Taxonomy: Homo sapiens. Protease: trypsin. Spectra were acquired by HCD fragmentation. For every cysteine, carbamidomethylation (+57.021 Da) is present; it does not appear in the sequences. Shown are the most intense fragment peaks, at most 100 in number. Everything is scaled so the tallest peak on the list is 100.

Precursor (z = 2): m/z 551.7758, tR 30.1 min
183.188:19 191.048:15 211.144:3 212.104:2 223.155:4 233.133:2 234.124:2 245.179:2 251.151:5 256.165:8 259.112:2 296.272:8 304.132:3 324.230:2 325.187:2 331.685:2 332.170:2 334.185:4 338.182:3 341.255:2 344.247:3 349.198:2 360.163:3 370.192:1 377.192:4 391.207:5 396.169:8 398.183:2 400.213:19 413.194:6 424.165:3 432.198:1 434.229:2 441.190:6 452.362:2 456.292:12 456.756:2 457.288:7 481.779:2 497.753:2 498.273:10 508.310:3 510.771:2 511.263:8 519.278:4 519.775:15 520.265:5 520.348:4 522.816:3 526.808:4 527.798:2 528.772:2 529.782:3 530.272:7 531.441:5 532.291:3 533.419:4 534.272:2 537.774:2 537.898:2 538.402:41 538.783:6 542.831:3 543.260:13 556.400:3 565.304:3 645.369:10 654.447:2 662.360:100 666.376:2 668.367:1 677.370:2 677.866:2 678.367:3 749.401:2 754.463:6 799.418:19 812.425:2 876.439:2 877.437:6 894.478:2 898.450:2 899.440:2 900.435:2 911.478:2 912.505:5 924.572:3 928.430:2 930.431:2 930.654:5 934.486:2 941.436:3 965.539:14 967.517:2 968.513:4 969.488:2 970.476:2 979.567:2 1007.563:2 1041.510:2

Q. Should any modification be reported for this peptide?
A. Yes, the peptide bears carbamylation on the N-terminus and oxidation on M1.

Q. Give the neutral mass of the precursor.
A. By the relation M = (m/z − 1.00728) × 2, M is 1101.537 Da.

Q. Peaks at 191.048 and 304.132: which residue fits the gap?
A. Observed 113.084, residue mass 113.084, matched to leucine or isoleucine (L/I).

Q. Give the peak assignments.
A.
- y5, 662.36
- y6, 799.42
- y6 2+, 400.21
- prec-CH4SO 2+, 519.78
- b1, 191.05
- prec-NH3 2+, 543.26
- b3, 441.19
- a3, 413.19
- y7, 912.51
- b3-CH4SO, 377.19
- y2, 338.18
- y4, 565.30
- b2, 304.13
- y5 2+, 331.69
- PNL internal, 325.19
- a7, 900.44
- y7 2+, 456.76
- b7, 928.43

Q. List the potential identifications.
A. [Carbamyl]-M[Oxidation]IHPNLYR - 0.99

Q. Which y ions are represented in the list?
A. y2, y4, y5, y6 and y7.